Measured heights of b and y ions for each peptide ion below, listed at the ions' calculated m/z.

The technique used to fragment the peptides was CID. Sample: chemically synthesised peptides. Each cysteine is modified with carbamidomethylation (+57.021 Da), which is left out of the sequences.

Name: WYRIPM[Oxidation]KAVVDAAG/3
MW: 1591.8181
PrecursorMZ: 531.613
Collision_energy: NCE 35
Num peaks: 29
218.1135 5 y3
310.1712 3 b4++
333.1405 13 y4
350.1499 16 b2
358.6976 4 b5++
432.2089 18 y5
432.2153 18 b6++
439.2260 51 y9++
487.7524 12 y10++
496.2628 22 b7++
506.2510 41 b3
544.2944 2 y11++
581.3155 33 b9++
602.3144 10 y7
619.3351 33 b4
622.3450 50 y12++
630.8497 63 b10++
688.3632 76 b11++
703.8766 45 y13++
716.3879 26 b5
723.8818 999 b12++
730.4094 2 y8
759.4003 255 b13++
863.4233 6 b6
877.4448 3 y9
974.4976 1 y10
991.5182 1 b7
1062.5553 1 b8
1161.6238 1 b9

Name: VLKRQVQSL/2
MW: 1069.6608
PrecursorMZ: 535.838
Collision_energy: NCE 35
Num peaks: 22
213.1598 195 b2
219.1339 171 y2
249.1815 4 b4++
313.2108 35 b5++
341.2547 30 b3
347.1925 137 y3
362.7451 74 b6++
365.7140 15 y6++
426.7743 578 b7++
429.7614 999 y7++
446.2609 33 y4
470.2903 414 b8++
486.3035 579 y8++
497.3558 147 b4
574.3195 21 y5
625.4144 203 b5
724.4828 760 b6
730.4206 371 y6
852.5414 368 b7
858.5156 472 y7
939.5734 7 b8
971.5997 28 y8

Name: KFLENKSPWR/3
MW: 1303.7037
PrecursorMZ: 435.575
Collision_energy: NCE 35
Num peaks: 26
175.1190 87 y1
181.1028 7 y2++
195.1310 7 b3++
229.6292 204 y3++
273.1452 281 y4++
276.1707 27 b2
337.1927 93 y5++
361.1983 127 y2
380.7213 19 b6++
389.2547 57 b3
394.2141 579 y6++
424.2372 999 b7++
458.2510 730 y3
515.2775 231 y8++
518.2973 149 b4
545.2831 440 y4
565.8033 22 b9++
588.8116 838 y9++
632.3402 55 b5
673.3780 15 y5
760.4352 225 b6
787.4210 12 y6
847.4672 6 b7
916.4636 9 y7
944.5200 1 b8
1029.5476 1 y8

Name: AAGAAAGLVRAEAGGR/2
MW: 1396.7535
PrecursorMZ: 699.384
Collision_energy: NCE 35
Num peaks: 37
200.1030 25 b3
232.1404 11 y2
271.1401 95 b4
289.1619 33 y3
342.1772 127 b5
360.1990 673 y4
408.2278 36 y8++
413.2143 78 b6
419.7483 7 b10++
455.2669 44 b11++
464.7698 43 y9++
470.2358 51 b7
489.2416 68 y5
493.2805 80 y10++
528.7991 57 y11++
555.3067 42 b13++
560.2787 254 y6
564.3176 118 y12++
583.3198 94 b8
599.8362 168 y13++
612.3282 45 b15++
628.3469 216 y14++
682.3882 605 b9
716.3798 30 y7
815.4482 21 y8
838.4894 150 b10
909.5265 95 b11
928.5323 16 y9
985.5538 56 y10
1038.5691 999 b12
1056.5908 48 y11
1109.6062 87 b13
1127.6279 25 y12
1166.6277 45 b14
1198.6650 2 y13
1223.6492 181 b15
1326.7236 4 y15

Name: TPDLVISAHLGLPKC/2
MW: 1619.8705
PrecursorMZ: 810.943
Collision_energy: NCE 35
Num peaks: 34
307.1435 36 y2
314.1347 82 b3
404.1962 551 y3
427.2187 105 b4
448.2446 13 y8++
517.2803 61 y4
524.2953 26 b10++
526.2871 213 b5
548.3026 25 y10++
574.3018 162 y5
609.3481 43 b12++
639.3712 152 b6
654.3788 153 y12++
657.8745 28 b13++
687.3858 195 y6
711.8923 155 y13++
721.9219 196 b14++
726.4033 70 b7
760.4187 125 y14++
797.4404 82 b8
824.4447 161 y7
895.4818 172 y8
934.4993 134 b9
982.5139 480 y9
1047.5834 190 b10
1095.5979 519 y10
1104.6047 134 b11
1194.6664 182 y11
1217.6888 999 b12
1307.7504 39 y12
1314.7416 29 b13
1422.7773 17 y13
1442.8365 16 b14
1519.8301 2 y14